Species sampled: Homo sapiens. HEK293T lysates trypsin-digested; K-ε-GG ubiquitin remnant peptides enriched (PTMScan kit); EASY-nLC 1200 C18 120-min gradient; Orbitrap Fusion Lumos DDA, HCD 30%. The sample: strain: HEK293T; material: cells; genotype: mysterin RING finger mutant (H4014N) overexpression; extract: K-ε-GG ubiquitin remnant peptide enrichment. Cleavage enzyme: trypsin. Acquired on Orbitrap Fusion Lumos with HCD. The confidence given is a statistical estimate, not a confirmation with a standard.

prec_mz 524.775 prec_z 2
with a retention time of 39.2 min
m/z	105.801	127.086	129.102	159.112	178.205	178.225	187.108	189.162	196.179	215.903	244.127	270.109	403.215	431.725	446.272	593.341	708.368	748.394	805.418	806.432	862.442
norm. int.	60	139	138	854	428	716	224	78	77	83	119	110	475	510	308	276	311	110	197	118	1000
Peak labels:
* 446.272 = y3
* 593.341 = y4
* 708.368 = y5
* 805.418 = y6
* 403.215 = y6++
* 862.442 = y7
* 431.725 = y7++
* 187.108 = b2
* 244.127 = b3
* 129.102 = y1-H2O
* 159.112 = a2
* 270.109 = internal-GPD
Putative IDs:
1. SVGPDFGK(gg)K - 0.98
Modified residues: a diglycine remnant of ubiquitin on K8; Chemical formula: C46H73N13O15; Monoisotopic mass: 1047.5349 Da; Cleavages seen: 5 of 8; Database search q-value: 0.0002; Source protein: DNA-dependent protein kinase catalytic subunit (PRKDC, P78527); Residues: 2695-2703; Taxon: Homo sapiens; Order taken from the database: S1-V2, G7-K9